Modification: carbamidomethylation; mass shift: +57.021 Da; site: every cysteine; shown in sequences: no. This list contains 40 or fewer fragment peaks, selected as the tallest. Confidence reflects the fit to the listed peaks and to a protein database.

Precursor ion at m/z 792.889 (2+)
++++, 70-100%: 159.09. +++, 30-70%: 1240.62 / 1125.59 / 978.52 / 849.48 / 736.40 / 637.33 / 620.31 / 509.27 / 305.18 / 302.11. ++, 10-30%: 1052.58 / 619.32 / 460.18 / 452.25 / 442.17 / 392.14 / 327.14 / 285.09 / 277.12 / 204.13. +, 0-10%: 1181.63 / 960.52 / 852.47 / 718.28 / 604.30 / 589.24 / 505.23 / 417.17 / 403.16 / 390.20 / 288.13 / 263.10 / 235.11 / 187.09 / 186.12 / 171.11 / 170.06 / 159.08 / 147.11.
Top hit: GTWDFELVQGFTGK
Chance of being right: 99%
Monoisotopic mass: 1583.7620 Da | Share of listed intensity explained: 89% | Bonds covered: 12 of 13 | Neutral mass: 1583.763 Da | Peptide ends: one end was not made by the enzyme | Order taken from the database: G1-T2
Annotation:
- 147.11: y1
- 159.08: b2
- 159.09: immonium W
- 186.12: y2-H2O
- 204.13: y2
- 235.11: int. DF-CO
- 263.10: int. DF
- 277.12: int. FE
- 288.13: int. TW
- 302.11: int. WD
- 305.18: y3
- 327.14: b3-H2O
- 390.20: int. FEL
- 392.14: int. DFE
- 403.16: int. TWD
- 442.17: b4-H2O
- 452.25: y4
- 460.18: b4
- 505.23: int. DFEL
- 509.27: y5
- 589.24: b5-H2O
- 619.32: y6-H2O
- 620.31: y6-NH3
- 637.33: y6
- 718.28: b6-H2O
- 736.40: y7
- 849.48: y8
- 960.52: y9-H2O
- 978.52: y9
- 1125.59: y10
- 1240.62: y11

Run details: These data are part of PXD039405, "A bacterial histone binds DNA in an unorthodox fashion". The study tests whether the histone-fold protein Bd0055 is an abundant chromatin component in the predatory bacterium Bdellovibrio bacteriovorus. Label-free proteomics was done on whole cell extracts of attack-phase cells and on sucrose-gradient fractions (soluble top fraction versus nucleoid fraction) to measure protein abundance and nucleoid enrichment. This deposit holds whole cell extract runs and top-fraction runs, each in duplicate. Experimental condition: organism: Bdellovibrio bacteriovorus; material: cells; extract: whole cell extract; method: Q Exactive, HCD, 120 min gradient. Protein cleavage by trypsin. Method used for fragmentation: HCD.